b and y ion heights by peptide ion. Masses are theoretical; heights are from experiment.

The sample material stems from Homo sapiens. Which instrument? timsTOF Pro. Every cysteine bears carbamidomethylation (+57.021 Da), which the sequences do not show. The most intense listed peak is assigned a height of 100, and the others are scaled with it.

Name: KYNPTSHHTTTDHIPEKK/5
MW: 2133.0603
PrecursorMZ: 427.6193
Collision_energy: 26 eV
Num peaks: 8
251.155 58 y4²⁺
404.250 60 y3
406.208 49 b3
433.740 100 y7²⁺
484.264 46 y8²⁺
501.303 37 y4
503.261 16 b4
692.318 43 b12²⁺

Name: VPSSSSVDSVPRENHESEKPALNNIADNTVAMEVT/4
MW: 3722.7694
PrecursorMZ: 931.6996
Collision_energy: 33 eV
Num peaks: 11
219.134 48 y2
348.177 52 y3
479.217 85 y4
545.257 27 b6
550.254 100 y5
649.323 63 y6
789.879 85 b15²⁺
854.400 57 b16²⁺
864.413 43 y8
945.452 45 b10
1026.485 64 b19²⁺

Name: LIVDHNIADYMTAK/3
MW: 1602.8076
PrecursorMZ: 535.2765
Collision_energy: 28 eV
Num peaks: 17
227.175 26 b2
403.232 9 b7²⁺
441.271 31 b4
450.238 44 y4
578.330 26 b5
582.279 100 y10²⁺
613.301 25 y5
639.793 26 y11²⁺
689.327 57 y12²⁺
692.373 17 b6
728.328 73 y6
745.869 27 y13²⁺
799.365 10 y7
805.457 22 b7
912.450 55 y8
991.521 21 b9
1026.492 29 y9

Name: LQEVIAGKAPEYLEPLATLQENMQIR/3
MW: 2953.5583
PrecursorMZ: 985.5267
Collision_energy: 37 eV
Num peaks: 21
371.193 35 b3
470.261 67 b4
547.302 10 y4
568.819 97 b11²⁺
583.345 71 b5
654.382 66 b6
661.345 53 y5
707.380 45 y12²⁺
711.404 85 b7
771.901 57 y13²⁺
790.388 57 y6
876.483 94 b16²⁺
910.536 45 b9
912.001 100 b17²⁺
918.446 53 y7
962.525 81 b18²⁺
1031.530 49 y8
1132.578 56 y9
1147.618 44 b21²⁺
1204.639 61 b22²⁺
1316.699 54 y11

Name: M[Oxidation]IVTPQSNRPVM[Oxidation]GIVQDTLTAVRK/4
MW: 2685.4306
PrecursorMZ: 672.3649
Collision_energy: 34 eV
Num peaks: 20
261.127 58 b2
344.229 56 y6²⁺
461.243 59 b4
473.319 58 y4
516.296 69 y9²⁺
522.269 69 b9²⁺
558.296 46 b5
574.367 94 y5
686.354 24 b6
687.451 100 y6
693.847 7 b12²⁺
788.499 61 y7
828.434 17 b15²⁺
892.463 26 b16²⁺
903.526 80 y8
957.533 31 y17²⁺
1000.501 45 b18²⁺
1001.049 76 y18²⁺
1031.584 35 y9
1130.653 65 y10